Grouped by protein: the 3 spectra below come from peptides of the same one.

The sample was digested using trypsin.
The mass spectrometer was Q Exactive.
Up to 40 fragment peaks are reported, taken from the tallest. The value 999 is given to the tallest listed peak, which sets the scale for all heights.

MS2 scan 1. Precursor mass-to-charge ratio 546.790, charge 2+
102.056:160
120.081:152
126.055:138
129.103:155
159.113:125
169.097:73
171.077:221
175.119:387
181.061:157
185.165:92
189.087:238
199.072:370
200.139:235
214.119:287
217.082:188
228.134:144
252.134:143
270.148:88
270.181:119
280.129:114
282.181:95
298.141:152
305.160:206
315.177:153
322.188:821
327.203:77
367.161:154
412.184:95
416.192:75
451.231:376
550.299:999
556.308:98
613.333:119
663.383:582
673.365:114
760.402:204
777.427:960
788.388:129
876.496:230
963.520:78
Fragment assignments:
175.119 y_1 +R
322.188 y_2 +F
451.231 y_3 +E
550.299 y_4 +V
663.383 y_5 +I
777.427 y_6 +N
876.496 y_7 +V
963.520 y_8 +S
217.082 b_2 +ES
305.160 y_2-NH3
760.402 y_6-NH3
199.072 b_2-H2O
298.141 b_3-H2O
412.184 b_4-H2O
102.056 a_1
189.087 a_2
200.139 NI-CO internal
214.119 VN internal
228.134 NI internal
327.203 VNI internal
120.081 imm F
Possible sequences:
#1 ESVNIVEFR, probability 0.99

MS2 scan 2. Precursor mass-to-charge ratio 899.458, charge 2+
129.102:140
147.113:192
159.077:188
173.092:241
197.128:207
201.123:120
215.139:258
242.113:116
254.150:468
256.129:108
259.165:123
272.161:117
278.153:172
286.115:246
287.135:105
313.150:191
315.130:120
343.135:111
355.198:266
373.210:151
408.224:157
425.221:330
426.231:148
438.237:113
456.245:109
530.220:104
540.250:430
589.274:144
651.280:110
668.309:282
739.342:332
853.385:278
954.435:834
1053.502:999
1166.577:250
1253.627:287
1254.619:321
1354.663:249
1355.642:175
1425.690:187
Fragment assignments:
147.113 y_1 +K
278.153 y_2 +M
425.221 y_3 +F
540.250 y_4 +D
668.309 y_5 +Q
739.342 y_6 +A
853.385 y_7 +N
954.435 y_8 +T
1053.502 y_9 +V
1166.577 y_10 +I
1253.627 y_11 +S
1354.663 y_12 +T
1425.690 y_13 +A
159.077 b_2 +GT
272.161 b_3 +L
373.210 b_4 +T
129.102 y_1-H2O
651.280 y_5-NH3
254.150 b_3-H2O
355.198 b_4-H2O
426.231 b_5-H2O
173.092 TA internal
197.128 TL-H2O internal
201.123 SI internal
215.139 TL internal
287.135 TNA internal
315.130 AQD internal
Possible sequences:
#1 GTLTATSIVTNAQDFMK, probability 0.99

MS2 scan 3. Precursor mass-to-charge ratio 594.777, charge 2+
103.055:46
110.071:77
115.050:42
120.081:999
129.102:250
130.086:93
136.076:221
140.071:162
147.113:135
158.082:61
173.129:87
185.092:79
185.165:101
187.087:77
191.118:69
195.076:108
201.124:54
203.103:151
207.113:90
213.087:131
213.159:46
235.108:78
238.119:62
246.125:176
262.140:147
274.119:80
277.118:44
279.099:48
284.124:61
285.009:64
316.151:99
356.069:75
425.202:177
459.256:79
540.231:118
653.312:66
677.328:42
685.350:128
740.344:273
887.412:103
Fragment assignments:
147.113 y_1 +K
262.140 y_2 +D
425.202 y_3 +Y
540.231 y_4 +D
653.312 y_5 +I
740.344 y_6 +S
887.412 y_7 +F
129.102 y_1-H2O
130.086 y_1-NH3
213.087 b_2-H2O
284.124 b_3-H2O
203.103 a_2
173.129 SI-CO internal
201.124 SI internal
207.113 FS-CO internal
235.108 FS internal
279.099 DY internal
316.151 SID internal
120.081 imm F
136.076 imm Y
Possible sequences:
#1 ETAFSIDYDK, probability 0.99

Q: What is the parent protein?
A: LOR/SDH bifunctional protein (TPE_0505, S6A2V6, Treponema pedis).

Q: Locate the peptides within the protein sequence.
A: ESVNIVEFR (77-85), ETAFSIDYDK (131-140), GTLTATSIVTNAQDFMK (341-357).

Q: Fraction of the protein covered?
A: The protein has 365 residues and they cover 36 of them (10%).